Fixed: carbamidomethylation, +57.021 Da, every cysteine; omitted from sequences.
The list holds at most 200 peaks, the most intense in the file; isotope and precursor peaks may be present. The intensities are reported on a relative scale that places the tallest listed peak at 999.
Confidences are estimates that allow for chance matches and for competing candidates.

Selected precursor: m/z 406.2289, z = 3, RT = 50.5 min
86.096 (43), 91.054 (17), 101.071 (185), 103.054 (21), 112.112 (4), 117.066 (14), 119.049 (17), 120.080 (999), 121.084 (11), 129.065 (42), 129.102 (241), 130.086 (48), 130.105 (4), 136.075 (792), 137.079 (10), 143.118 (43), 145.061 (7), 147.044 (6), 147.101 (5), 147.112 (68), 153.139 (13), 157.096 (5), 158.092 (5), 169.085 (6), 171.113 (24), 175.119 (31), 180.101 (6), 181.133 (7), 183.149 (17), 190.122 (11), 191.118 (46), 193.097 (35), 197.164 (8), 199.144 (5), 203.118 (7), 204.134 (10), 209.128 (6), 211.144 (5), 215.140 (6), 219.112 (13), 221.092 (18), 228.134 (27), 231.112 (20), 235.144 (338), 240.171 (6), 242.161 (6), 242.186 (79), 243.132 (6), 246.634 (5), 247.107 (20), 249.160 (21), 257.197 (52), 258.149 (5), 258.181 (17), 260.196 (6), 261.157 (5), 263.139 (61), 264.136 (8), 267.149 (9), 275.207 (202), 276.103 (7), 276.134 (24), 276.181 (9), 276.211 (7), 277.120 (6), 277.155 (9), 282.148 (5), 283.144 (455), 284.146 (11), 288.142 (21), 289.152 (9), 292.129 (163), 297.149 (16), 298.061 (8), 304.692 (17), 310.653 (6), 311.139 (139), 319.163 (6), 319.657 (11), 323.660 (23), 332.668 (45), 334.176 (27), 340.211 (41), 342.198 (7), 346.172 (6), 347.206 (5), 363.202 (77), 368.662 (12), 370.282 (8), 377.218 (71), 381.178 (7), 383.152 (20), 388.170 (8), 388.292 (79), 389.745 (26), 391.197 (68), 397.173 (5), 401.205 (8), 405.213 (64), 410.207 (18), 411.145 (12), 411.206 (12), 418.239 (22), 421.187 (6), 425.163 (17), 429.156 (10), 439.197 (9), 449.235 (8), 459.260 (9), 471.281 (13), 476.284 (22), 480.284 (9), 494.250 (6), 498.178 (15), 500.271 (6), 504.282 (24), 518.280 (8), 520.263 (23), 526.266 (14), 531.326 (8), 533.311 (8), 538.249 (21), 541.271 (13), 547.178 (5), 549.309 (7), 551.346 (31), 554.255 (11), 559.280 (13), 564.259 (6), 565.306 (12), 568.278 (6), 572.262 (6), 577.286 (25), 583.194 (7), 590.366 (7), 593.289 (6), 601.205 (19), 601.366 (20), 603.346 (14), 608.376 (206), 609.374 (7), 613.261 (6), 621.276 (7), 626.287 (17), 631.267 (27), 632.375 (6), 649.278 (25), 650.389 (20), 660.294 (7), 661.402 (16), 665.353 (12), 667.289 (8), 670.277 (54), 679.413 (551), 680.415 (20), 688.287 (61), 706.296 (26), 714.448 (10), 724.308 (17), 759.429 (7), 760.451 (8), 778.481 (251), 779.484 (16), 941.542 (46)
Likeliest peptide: GAFYVAGYIKK
Assignment confidence: secure
Mods: none
Calculated mass: 1215.6652 Da
Mass error: -0.3 ppm
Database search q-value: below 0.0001
Organism: Pisum sativum
Residues whose order the peaks leave open: G1-A2
Peaks accounted for: y1 = 147.11 | y2 = 275.21 | y3 = 388.29 | y4 2+ = 276.18 | y5 = 608.38 | y5 2+ = 304.69 | y6 = 679.41 | y6 2+ = 340.21 | y7 = 778.48 | y7 2+ = 389.75 | y8 = 941.54 | y8 2+ = 471.28 | b2 = 129.07 | b3 = 276.13 | b4 = 439.20 | y1-H2O = 129.10 | y1-NH3 = 130.09 | y2-H2O = 257.20 | y2-NH3 = 258.18 | y3-H2O = 370.28 | b4-H2O = 421.19 | a2 = 101.07 | internal VA-CO = 143.12 | internal VA = 171.11 | internal AF-CO = 191.12 | internal GY-CO = 193.10 | internal AF = 219.11 | internal GY = 221.09 | internal VAG = 228.13 | internal YV-CO = 235.14 | internal IK = 242.19 | internal YI-CO = 249.16 | internal YV = 263.14 | internal YI = 277.16 | internal FY-CO = 283.14 | internal AGY = 292.13 | internal FY = 311.14 | internal YVA = 334.18 | internal YVAG = 391.20 | internal AGYI = 405.21 | internal FYV = 410.21 | immonium L/I = 86.10 | immonium F = 120.08 | immonium Y = 136.08 | immonium F iso1 = 121.08 | y1-H2O iso1 = 130.11 | immonium Y iso1 = 137.08 | internal FY-CO iso1 = 284.15 | y5 iso1 = 609.37 | y6 iso1 = 680.42 | y7 iso1 = 779.48

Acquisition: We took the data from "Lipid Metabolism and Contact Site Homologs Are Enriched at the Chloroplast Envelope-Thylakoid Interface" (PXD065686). The analysed material came from Lathyrus oleraceus. Experimental condition: material: chloroplast membrane fraction; extract: sucrose gradient membrane fraction, in-gel tryptic digest. Proteolytic enzyme: trypsin. For these measurements the instrument was Orbitrap Eclipse.